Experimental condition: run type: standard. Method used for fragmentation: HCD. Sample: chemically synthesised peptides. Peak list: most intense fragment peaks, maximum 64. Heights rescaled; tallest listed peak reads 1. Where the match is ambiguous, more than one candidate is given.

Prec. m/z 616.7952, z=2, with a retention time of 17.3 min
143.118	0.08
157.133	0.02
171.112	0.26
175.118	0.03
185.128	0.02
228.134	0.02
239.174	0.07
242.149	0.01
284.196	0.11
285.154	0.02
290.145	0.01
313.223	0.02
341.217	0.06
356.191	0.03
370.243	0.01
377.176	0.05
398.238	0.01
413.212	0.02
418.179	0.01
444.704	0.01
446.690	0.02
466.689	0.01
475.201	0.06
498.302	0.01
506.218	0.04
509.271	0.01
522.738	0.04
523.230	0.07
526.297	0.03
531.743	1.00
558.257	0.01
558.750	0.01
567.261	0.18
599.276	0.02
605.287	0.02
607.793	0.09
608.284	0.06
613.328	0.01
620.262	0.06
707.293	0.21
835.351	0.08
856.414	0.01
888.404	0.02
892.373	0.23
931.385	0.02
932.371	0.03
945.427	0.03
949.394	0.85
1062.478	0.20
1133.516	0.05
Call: VAIGGQSNESDR
Certainty: 99%
Mods: none | Molecular formula: C48H81N17O21 | Precursor mass error: -2.8 ppm | Backbone bonds with an ion: 11 of 11 | Order taken from the database: none
Peak assignments:
  143.12 a2
  157.13 internal-AI-CO
  171.11 b2
  175.12 y1
  185.13 internal-AI
  228.13 internal-IGG
  242.15 internal-AIG
  284.20 b3
  290.15 y2
  313.22 a4
  341.22 b4
  356.19 internal-IGGQ
  370.24 a5
  377.18 y3
  398.24 b5
  418.18 y7²⁺
  446.69 y8²⁺
  466.69 y9-NH3²⁺
  475.20 y9²⁺
  498.30 a6
  506.22 y4
  509.27 b6-NH3
  522.74 y10-H2O²⁺
  523.23 y10-NH3²⁺
  526.30 b6
  531.74 y10²⁺
  558.26 y11-H2O²⁺
  558.75 y11-NH3²⁺
  567.26 y11²⁺
  607.79 parent-H2O²⁺
  608.28 parent-NH3²⁺
  613.33 b7
  620.26 y5
  707.29 y6
  835.35 y7
  856.41 b9
  892.37 y8
  931.39 y9-H2O
  932.37 y9-NH3
  949.39 y9
  1062.48 y10
  1133.52 y11